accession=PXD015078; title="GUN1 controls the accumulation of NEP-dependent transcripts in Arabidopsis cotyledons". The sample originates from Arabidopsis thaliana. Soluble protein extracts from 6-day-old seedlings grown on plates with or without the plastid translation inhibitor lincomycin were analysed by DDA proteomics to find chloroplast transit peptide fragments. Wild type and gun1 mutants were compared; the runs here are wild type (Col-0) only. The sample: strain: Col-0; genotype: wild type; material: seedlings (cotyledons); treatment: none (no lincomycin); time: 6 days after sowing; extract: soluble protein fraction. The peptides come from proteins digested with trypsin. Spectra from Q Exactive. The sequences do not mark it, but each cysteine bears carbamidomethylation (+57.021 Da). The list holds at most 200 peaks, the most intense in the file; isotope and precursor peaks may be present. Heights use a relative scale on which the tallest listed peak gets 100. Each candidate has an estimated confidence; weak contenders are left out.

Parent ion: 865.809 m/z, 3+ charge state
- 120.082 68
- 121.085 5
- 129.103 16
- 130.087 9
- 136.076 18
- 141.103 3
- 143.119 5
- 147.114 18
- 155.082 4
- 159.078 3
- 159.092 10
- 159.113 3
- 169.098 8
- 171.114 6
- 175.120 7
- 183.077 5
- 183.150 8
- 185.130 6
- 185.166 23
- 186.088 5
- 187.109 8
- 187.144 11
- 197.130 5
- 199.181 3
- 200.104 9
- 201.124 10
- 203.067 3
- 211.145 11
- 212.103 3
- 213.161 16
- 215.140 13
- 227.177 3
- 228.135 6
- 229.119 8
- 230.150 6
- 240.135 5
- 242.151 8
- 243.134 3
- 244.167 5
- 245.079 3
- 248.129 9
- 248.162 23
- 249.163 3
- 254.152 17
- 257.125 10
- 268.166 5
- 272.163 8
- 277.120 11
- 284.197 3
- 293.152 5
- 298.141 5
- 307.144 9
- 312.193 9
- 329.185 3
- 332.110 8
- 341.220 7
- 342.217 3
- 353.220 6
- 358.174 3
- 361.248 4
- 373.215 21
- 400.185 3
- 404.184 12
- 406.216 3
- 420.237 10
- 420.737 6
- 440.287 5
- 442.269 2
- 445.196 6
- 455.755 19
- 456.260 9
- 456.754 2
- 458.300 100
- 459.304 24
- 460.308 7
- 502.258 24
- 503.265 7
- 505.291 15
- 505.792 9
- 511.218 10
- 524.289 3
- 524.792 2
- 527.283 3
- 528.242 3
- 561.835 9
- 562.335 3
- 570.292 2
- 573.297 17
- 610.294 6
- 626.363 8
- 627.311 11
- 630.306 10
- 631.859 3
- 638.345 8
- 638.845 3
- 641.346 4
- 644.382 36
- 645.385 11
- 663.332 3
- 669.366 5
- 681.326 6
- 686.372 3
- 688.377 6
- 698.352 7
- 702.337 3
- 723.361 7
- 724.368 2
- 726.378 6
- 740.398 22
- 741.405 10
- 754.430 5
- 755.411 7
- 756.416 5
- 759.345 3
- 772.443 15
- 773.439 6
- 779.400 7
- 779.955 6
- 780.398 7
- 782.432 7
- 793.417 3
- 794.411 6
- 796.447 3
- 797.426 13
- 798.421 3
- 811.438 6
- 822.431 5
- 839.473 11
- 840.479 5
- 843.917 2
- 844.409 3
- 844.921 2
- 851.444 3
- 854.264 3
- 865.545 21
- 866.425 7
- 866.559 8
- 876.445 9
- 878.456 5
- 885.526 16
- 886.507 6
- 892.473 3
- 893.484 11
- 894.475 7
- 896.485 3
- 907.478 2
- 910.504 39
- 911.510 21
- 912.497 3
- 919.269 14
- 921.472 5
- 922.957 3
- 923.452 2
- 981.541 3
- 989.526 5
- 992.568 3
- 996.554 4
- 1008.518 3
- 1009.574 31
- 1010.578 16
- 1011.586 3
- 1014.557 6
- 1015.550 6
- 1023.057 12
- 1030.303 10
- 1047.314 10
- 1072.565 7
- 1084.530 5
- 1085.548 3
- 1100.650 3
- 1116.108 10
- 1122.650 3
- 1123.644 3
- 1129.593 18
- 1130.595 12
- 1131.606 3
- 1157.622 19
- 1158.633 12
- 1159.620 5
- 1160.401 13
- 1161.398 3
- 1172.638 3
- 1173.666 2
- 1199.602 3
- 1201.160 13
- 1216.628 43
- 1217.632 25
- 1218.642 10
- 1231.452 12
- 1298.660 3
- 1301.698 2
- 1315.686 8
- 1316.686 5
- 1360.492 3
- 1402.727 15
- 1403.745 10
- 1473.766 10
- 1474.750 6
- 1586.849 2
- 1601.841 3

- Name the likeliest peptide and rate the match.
  IVQGENVVAVLASVSDEIQWPLTK [very high]

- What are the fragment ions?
  y1+: 147.114
y2+: 248.162
y3+: 361.248
y4+: 458.300
y5+: 644.382
y6+: 772.443
y7+: 885.526
y9+: 1129.593
y10+: 1216.628
y11+: 1315.686
y12+: 1402.727
y13+: 1473.766
y14+: 1586.849
b2+: 213.161
b3+: 341.220
b5+: 527.283
b7+: 740.398
b8+: 839.473
b9+: 910.504
b10+: 1009.574
b11+: 1122.650
y1-H2O+: 129.103
y1-NH3+: 130.087
y2-H2O+: 230.150
y4-H2O+: 440.287
y6-H2O+: 754.430
y6-NH3+: 755.411
y8-H2O+: 996.554
y10-NH3+: 1199.602
y11-NH3+: 1298.660
b9-NH3+: 893.484
a2+: 185.166
internal VA-CO: 143.119
internal AS: 159.078
internal SV-CO: 159.113
internal SV-H2O: 169.098
internal VA: 171.114
internal PL-CO: 183.150
internal LA: 185.130
internal QG: 186.088
internal SV: 187.109
internal LT-CO: 187.144
internal LT-H2O: 197.130
internal SD: 203.067
internal PL: 211.145
internal LT: 215.140
internal VQ: 228.135
internal IQ: 242.151
internal EI: 243.134
internal DE: 245.079
internal LAS-H2O: 254.152
internal LAS: 272.163
internal AVL: 284.197
internal PLT: 312.193
internal SDE: 332.110
internal GENV: 400.185
internal SDEI: 445.196
W immonium: 159.092
y2+ isotope: 249.163
y4+ isotope: 459.304
y4+ 2nd isotope: 460.308
y5+ isotope: 645.385
b7+ isotope: 741.405
y6-NH3+ isotope: 756.416
b8+ isotope: 840.479
b9+ isotope: 911.510
b10+ isotope: 1010.578
b10+ 2nd isotope: 1011.586
b11+ isotope: 1123.644
y9+ isotope: 1130.595
y9+ 2nd isotope: 1131.606
y10+ isotope: 1217.632
y10+ 2nd isotope: 1218.642
y11+ isotope: 1316.686

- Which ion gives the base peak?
  The m/z 458.300 peak is y4+, meaning the last 4 residues (PLTK), charge 1+.